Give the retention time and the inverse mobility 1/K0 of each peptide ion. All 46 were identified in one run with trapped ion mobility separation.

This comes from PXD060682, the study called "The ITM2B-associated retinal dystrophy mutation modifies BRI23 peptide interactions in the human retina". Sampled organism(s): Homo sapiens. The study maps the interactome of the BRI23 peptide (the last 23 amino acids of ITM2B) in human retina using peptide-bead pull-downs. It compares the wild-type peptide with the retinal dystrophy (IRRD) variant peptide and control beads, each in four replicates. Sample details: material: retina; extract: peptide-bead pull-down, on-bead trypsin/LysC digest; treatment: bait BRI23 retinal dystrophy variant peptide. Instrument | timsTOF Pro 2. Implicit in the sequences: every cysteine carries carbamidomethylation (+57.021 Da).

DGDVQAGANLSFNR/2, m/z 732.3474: 20.7 min, 1/K0 0.988
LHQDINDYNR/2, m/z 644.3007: 9.3 min, 1/K0 0.922
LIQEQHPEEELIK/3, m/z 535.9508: 18.4 min, 1/K0 0.849
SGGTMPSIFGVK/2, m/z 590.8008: 31.8 min, 1/K0 0.914
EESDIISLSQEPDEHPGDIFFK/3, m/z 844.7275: 36.3 min, 1/K0 0.957
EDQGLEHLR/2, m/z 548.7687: 11.4 min, 1/K0 0.872
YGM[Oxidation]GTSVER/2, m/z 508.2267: 11.1 min, 1/K0 0.833
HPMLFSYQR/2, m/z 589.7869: 20.8 min, 1/K0 0.919
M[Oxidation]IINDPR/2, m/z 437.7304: 14.4 min, 1/K0 0.797
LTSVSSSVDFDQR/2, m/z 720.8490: 20.1 min, 1/K0 0.994
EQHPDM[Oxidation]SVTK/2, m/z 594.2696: 7.9 min, 1/K0 0.884
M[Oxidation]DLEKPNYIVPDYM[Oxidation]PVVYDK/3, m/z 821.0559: 36.9 min, 1/K0 0.943
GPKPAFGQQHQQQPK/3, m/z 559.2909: 6.8 min, 1/K0 0.875
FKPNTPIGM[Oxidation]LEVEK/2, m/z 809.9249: 24.6 min, 1/K0 1.060
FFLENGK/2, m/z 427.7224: 21.3 min, 1/K0 0.793
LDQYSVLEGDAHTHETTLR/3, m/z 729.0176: 22.3 min, 1/K0 0.991
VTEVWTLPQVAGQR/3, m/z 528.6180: 33.9 min, 1/K0 0.826
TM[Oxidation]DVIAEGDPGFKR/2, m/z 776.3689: 21.7 min, 1/K0 1.074
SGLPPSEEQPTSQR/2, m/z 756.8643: 10.3 min, 1/K0 0.998
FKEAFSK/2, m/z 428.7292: 9.7 min, 1/K0 0.772
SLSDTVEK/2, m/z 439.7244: 8.7 min, 1/K0 0.773
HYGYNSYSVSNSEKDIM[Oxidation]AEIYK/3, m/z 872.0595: 32.5 min, 1/K0 0.991
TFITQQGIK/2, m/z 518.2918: 18.2 min, 1/K0 0.856
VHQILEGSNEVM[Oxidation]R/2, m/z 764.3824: 16.6 min, 1/K0 1.035
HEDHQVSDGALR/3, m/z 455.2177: 6.7 min, 1/K0 0.761
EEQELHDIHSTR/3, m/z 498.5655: 8.1 min, 1/K0 0.808
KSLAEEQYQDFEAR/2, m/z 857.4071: 19.6 min, 1/K0 1.103
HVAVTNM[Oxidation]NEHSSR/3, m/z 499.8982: 6.3 min, 1/K0 0.791
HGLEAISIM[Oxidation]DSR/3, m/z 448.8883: 26.2 min, 1/K0 0.792
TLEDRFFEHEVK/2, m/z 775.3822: 22.9 min, 1/K0 1.060
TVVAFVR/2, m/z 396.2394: 20.5 min, 1/K0 0.759
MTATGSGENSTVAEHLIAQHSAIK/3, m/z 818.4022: 25.1 min, 1/K0 1.043
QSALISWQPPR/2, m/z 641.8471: 30.8 min, 1/K0 0.944
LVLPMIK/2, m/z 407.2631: 33.6 min, 1/K0 0.810
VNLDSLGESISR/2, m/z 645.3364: 29.0 min, 1/K0 0.971
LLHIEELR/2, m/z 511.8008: 22.7 min, 1/K0 0.904
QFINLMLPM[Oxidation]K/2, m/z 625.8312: 36.4 min, 1/K0 0.937
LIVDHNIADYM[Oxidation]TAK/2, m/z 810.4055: 30.8 min, 1/K0 1.077
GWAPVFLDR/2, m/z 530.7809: 35.4 min, 1/K0 0.873
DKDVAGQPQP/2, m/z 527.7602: 7.7 min, 1/K0 0.844
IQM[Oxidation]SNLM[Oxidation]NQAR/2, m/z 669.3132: 8.8 min, 1/K0 0.941
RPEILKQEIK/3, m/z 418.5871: 11.7 min, 1/K0 0.790
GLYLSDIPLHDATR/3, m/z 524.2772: 31.7 min, 1/K0 0.828
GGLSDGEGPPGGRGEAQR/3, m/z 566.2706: 8.6 min, 1/K0 0.782
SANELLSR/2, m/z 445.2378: 13.3 min, 1/K0 0.779
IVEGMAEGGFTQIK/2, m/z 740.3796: 26.6 min, 1/K0 1.037